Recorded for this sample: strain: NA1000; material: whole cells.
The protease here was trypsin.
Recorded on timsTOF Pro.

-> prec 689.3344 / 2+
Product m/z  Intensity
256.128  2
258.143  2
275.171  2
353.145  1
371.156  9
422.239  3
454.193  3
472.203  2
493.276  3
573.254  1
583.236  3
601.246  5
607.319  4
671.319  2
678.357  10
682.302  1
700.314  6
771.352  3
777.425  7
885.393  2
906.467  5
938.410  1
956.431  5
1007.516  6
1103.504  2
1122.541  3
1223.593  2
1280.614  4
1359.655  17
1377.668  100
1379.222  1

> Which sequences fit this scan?
PGTDTEVANAFQK
Conf.: 99%

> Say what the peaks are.
b(3) 256.128; y(2)-NH3 258.143; y(2) 275.171; b(4)-H2O 353.145; b(4) 371.156; y(3) 422.239; b(5)-H2O 454.193; b(5) 472.203; y(4) 493.276; a(6) 573.254; b(6)-H2O 583.236; b(6) 601.246; y(5) 607.319; y(6) 678.357; b(7)-H2O 682.302; b(7) 700.314; b(8) 771.352; y(7) 777.425; b(9) 885.393; y(8) 906.467; b(10) 956.431; y(9) 1007.516; b(11) 1103.504; y(10) 1122.541; y(11) 1223.593; y(12) 1280.614; precursor 1377.668

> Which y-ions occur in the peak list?
y2, y3, y4, y5, y6, y7, y8, y9, y10, y11 and y12.